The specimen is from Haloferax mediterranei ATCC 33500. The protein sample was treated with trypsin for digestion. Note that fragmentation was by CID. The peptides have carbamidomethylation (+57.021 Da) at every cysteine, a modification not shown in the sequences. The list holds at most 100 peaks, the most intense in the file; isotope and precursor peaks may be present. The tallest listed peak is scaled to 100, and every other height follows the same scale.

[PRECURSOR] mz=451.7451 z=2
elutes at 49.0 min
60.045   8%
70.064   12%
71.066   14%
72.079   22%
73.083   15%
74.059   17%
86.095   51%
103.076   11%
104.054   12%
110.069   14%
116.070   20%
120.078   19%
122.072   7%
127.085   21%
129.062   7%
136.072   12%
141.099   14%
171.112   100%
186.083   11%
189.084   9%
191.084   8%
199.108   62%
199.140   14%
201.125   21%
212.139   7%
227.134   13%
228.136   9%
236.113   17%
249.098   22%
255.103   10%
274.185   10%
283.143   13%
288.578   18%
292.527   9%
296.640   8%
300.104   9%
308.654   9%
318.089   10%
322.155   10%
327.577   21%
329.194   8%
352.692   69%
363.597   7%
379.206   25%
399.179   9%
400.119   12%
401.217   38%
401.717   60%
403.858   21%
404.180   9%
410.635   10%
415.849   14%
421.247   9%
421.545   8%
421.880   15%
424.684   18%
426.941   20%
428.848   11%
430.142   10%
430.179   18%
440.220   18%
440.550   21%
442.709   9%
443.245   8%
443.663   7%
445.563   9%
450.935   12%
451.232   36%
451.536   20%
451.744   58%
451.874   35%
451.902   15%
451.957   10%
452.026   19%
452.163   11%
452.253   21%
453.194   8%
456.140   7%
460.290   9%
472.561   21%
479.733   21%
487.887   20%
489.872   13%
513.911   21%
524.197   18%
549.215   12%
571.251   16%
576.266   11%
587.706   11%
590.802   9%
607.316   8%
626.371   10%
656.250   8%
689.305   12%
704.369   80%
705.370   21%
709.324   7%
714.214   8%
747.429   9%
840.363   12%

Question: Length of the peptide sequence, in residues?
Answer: Peptide length = 8 residues.

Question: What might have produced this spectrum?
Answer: {"TPPLDFGR": "90%"}

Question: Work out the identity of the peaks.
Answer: 379.206 = y3 | 607.316 = y5 | 704.369 = y6 | 352.692 = y6++ | 401.217 = y7++ | 199.108 = b2 | 74.059 = a1 | 171.112 = a2 | 70.064 = imm(P) | 86.095 = imm(L/I) | 120.078 = imm(F) | 705.370 = y6 isotope

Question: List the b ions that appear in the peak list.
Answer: b2.